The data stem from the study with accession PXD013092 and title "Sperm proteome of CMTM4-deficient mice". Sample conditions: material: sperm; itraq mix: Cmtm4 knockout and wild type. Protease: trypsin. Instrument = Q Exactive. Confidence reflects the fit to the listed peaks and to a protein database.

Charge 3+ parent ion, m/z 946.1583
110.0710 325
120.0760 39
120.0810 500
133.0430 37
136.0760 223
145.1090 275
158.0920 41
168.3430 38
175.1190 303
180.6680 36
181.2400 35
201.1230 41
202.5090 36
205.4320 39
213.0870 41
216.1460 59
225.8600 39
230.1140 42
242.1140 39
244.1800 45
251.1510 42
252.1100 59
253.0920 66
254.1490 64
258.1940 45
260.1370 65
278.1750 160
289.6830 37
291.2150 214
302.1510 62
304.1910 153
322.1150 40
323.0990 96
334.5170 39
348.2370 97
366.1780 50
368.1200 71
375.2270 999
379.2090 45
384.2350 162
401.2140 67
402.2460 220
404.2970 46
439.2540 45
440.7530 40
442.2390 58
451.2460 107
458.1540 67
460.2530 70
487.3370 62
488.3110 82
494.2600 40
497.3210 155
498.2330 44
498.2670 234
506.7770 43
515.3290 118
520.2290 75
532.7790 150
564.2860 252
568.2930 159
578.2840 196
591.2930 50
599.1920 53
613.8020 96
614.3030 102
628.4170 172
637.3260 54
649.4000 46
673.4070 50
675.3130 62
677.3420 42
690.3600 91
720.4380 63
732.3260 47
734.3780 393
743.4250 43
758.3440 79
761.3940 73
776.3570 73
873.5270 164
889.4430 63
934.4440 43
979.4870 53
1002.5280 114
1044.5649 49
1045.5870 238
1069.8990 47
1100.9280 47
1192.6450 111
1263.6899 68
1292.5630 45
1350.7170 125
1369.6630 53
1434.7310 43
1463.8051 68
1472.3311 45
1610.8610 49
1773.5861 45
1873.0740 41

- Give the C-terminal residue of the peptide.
  Arginine [R].

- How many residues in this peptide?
  23 residues long.

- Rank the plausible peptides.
  (+144.10)-VASILHDDC(+57.02)AFLSAFGDLSK(+144.10)PER
Confidence in the match: 0.99

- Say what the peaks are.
  120.08 -> imm. F; 110.07 -> imm. H; 175.12 -> y1; 145.11 -> intact tag; 1045.59 -> y8; 498.27 -> b8^2; 402.25 -> b3; 578.28 -> b9^2; 628.42 -> b5; 873.53 -> y6; 384.24 -> b3-H2O; 497.32 -> b4-H2O; 1350.72 -> y11; 515.33 -> b4; 1192.65 -> y9; 614.30 -> b10^2 M+1; 613.80 -> b10^2; 368.12 -> internal HDD; 1463.81 -> y12; 1263.69 -> y10; 401.21 -> y3; 487.34 -> a4; 673.41 -> y4; 366.18 -> internal LHD; 1610.86 -> y13; 244.18 -> b1; 743.43 -> y5-NH3; 158.09 -> y1-NH3; 440.75 -> b7^2; 133.04 -> imm. C(cam)

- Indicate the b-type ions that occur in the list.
  b1, b3, b4, b5, b7, b8, b9 and b10.